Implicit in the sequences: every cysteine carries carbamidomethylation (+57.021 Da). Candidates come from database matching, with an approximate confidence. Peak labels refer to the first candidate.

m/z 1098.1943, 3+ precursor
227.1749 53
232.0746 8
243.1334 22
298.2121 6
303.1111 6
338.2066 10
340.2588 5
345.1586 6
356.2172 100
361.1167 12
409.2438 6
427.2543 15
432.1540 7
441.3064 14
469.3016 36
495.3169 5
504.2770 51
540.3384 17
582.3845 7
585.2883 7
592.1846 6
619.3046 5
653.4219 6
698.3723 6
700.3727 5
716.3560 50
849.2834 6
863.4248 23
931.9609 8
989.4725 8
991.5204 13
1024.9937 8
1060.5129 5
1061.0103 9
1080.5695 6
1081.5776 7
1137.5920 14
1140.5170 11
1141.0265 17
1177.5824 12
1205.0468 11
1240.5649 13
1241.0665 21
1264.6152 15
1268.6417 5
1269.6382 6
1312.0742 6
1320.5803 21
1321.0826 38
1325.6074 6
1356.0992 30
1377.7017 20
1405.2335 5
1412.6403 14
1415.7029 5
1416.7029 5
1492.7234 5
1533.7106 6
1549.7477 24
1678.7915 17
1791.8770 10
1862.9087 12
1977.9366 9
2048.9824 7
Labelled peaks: 504.2770 [y4], 619.3046 [y5 +D], 716.3560 [y6 +P], 863.4248 [y7 +F], 991.5204 [y8 +K], 1177.5824 [y10 +GE], 1264.6152 [y11 +S], 1377.7017 [y12 +L], 1492.7234 [y13 +D], 1549.7477 [y14 +G], 1678.7915 [y15 +E], 1791.8770 [y16 +L], 1862.9087 [y17 +A], 931.9609 [y17²⁺], 1977.9366 [y18 +D], 989.4725 [y18²⁺], 2048.9824 [y19 +A], 1024.9937 [y19²⁺], 1060.5129 [y20²⁺ +A], 1140.5170 [y21²⁺ +C], 1205.0468 [y22²⁺ +E], 1240.5649 [y23²⁺ +A], 1320.5803 [y24²⁺ +C], 1356.0992 [y25²⁺ +A], 1412.6403 [y26²⁺ +L], 1533.7106 [y28²⁺ +EL], 227.1749 [b2 +LI], 356.2172 [b3 +E], 469.3016 [b4 +L], 582.3845 [b5 +L], 653.4219 [b6 +A], 1312.0742 [y24-NH3²⁺], 338.2066 [b3-H2O], 441.3064 [a4], 232.0746 [internal AC], 243.1334 [internal IE], 298.2121 [internal LLA], 303.1111 [internal ACA], 345.1586 [internal LAC], 361.1167 [internal CAE], 427.2543 [internal ELLA], 432.1540 [internal ACAE], 1061.0103 [y20²⁺+i], 1141.0265 [y21²⁺+i], 1241.0665 [y23²⁺+i], 1321.0826 [y24²⁺+i]
Rank 1: LIELLACAECAADALEGDLSGEKFPDSLER [low] / LIEILACAECAADALEGDLSGEKFPDSLER [low]

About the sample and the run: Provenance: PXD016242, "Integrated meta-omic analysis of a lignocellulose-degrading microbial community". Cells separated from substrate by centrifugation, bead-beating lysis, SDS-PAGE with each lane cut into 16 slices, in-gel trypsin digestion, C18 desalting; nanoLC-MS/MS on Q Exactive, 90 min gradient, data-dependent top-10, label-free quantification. Sample details: organism: SEM1b microbial consortium (Ruminiclostridium thermocellum, Coprothermobacter proteolyticus, Methanothermobacter thermautotrophicus and others); material: cells from culture; medium: spruce cellulose medium; time: 18 h. The digest was prepared with trypsin. Spectra were acquired by HCD fragmentation; the instrument was Q Exactive.